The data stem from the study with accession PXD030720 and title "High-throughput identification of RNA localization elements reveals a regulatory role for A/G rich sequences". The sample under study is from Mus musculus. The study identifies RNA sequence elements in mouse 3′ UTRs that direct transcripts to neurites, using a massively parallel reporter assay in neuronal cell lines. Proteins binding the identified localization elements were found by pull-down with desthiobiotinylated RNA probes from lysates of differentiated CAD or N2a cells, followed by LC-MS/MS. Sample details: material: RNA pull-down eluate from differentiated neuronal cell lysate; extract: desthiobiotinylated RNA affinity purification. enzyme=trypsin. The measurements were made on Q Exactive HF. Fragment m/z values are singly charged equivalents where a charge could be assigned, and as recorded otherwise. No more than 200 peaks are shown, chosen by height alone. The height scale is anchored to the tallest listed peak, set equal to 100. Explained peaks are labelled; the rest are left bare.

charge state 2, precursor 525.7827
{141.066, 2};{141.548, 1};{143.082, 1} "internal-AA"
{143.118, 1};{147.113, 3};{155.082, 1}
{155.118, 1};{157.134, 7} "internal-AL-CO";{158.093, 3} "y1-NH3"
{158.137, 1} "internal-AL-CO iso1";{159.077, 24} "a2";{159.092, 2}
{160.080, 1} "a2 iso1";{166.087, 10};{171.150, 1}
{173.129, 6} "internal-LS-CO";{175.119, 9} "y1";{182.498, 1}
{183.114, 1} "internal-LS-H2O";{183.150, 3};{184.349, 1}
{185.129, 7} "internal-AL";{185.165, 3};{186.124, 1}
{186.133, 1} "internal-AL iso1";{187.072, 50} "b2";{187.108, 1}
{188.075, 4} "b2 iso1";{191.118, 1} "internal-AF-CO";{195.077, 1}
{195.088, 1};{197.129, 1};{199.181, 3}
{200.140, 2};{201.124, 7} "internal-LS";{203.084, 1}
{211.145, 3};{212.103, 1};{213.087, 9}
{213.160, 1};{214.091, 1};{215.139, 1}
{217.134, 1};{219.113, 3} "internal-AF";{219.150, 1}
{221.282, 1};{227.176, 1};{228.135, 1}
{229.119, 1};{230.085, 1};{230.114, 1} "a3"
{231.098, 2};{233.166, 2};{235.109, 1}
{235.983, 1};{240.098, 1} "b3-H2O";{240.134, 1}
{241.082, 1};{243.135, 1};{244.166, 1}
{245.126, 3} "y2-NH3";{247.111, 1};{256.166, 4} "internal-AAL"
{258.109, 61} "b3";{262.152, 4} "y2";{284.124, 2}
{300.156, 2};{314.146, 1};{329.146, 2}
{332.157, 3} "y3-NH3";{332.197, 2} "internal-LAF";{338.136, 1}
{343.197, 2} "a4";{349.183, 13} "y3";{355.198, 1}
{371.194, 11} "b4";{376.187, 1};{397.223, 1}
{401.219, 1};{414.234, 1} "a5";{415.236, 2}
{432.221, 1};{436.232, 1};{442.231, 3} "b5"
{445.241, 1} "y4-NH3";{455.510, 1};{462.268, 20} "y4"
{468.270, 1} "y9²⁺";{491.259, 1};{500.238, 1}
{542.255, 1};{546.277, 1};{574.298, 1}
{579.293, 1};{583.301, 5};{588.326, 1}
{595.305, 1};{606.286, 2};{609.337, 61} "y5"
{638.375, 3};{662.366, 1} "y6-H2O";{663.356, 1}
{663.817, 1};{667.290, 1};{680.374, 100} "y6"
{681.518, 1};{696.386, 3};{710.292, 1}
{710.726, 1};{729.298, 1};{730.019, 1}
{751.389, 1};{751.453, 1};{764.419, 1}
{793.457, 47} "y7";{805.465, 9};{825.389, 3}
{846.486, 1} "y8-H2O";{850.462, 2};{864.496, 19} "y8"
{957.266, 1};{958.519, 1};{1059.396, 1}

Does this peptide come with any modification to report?
No, there is none to report.

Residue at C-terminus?
That is arginine (R).

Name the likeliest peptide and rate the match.
DAALAFLSSR
Confidence: near certain, 99%

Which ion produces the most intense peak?
The peak at m/z 680.374 is assigned to y6, which represents the last 6 residues (AFLSSR), charge 1+.

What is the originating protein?
U5 small nuclear ribonucleoprotein TSSC4 (Tssc4, Q9JHE7), residues 177 to 186.

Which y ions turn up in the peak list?
y1, y2, y3, y4, y5, y6, y7, y8 and y9.